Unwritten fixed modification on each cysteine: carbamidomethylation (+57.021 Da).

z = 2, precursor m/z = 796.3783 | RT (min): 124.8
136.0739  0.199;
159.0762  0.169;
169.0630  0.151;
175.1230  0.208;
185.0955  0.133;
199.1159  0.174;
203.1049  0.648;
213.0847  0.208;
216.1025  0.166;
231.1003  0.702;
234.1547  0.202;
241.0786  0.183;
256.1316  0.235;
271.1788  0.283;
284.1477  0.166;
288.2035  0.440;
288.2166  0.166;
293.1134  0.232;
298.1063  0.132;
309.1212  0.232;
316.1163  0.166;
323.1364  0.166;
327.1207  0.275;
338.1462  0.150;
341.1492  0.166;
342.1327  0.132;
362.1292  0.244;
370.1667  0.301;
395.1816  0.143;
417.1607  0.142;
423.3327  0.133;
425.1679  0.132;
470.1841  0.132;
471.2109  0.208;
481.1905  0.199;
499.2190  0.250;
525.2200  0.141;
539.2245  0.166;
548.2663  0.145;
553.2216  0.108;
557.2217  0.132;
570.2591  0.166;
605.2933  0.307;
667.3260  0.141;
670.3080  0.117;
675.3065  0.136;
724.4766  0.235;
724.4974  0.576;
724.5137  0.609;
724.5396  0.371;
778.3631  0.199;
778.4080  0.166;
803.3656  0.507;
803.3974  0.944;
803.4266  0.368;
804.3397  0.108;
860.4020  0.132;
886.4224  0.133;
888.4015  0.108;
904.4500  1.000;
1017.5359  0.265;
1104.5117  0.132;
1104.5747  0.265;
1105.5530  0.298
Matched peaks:
y2+ +SK: 234.15
y5+ +NEA: 548.27
y6+ +G: 605.29
y8+ +PT: 803.40
y9+ +T: 904.45
y10+ +I: 1017.54
y11+ +S: 1104.57
b2+ +TE: 231.10
b4+ +EG: 417.16
b9+: 886.42
b2-H2O+: 213.08
b3-H2O+: 342.13
b5-H2O+: 470.18
b6-H2O+: 557.22
b7-H2O+: 670.31
a2+: 203.10
int. GAS: 216.10
int. PTG: 256.13
int. EEG-H2O: 298.11
int. EEG: 316.12
int. PTGNE: 499.22
int. PTGNEA: 570.26
Assignment: TEEGASITPTGNEASK, probability 99%
Modifications: none | Elemental formula: C64H106N18O29 | Theoretical neutral mass: 1590.7373 Da | Precursor mass error: +3.0 ppm | Bonds covered: 10 of 15 | Measured neutral mass: 1590.742 Da | Order not fixed by the main ion series: T1-E2, E3-G4, N12-A14, S15-K16

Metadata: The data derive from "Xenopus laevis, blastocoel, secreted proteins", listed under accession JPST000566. Source species: Xenopus laevis. The protease used was trypsin.